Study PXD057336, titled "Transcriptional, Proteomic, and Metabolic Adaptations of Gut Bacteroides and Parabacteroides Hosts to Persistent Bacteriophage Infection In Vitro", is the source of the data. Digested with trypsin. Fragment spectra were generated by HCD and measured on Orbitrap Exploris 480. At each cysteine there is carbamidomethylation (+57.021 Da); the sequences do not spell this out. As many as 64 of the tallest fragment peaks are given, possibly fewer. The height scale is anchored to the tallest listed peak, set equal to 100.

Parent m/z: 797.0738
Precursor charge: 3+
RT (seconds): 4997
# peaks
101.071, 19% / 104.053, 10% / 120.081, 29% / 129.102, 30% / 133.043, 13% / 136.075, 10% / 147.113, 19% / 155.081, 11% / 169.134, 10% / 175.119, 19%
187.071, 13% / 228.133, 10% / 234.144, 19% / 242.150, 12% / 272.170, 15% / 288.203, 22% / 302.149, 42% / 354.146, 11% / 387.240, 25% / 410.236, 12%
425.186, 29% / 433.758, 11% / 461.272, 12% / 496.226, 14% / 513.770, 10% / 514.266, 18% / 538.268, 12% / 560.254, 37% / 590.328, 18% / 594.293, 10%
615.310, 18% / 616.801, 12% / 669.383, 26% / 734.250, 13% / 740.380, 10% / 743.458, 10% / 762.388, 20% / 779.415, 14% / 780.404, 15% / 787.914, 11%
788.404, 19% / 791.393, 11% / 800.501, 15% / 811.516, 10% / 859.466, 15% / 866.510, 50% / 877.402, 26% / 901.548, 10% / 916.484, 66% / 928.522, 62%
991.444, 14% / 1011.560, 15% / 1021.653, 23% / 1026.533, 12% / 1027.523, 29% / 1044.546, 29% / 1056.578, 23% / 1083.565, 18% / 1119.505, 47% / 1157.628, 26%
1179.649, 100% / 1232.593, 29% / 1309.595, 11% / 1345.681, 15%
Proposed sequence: DRELTFDNQLLQGGNNLNLSK
Posterior probability: 99%
Chemical formula: C101H165N31O36
Theoretical neutral mass: 2388.2034 Da
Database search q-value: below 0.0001
Observed mass: 2388.200 Da
Stretches of unproven order: D1-L4, G14-L17, N18-L19
Peaks accounted for: 147.113 [y1], 234.144 [y2], 461.272 [y4], 859.466 [y8], 916.484 [y9], 1044.546 [y10], 1157.628 [y11], 514.266 [b4], 615.310 [b5], 762.388 [b6], 877.402 [b7], 991.444 [b8], 496.226 [b8^2], 1119.505 [b9], 560.254 [b9^2], 1232.593 [b10], 616.801 [b10^2], 1345.681 [b11], 129.102 [y1-H2O], 1026.533 [y10-H2O], 1027.523 [y10-NH3], 513.770 [y10-H2O^2], 791.393 [prec-NH3^3], 101.071 [Imm-Q], 120.081 [Imm-F]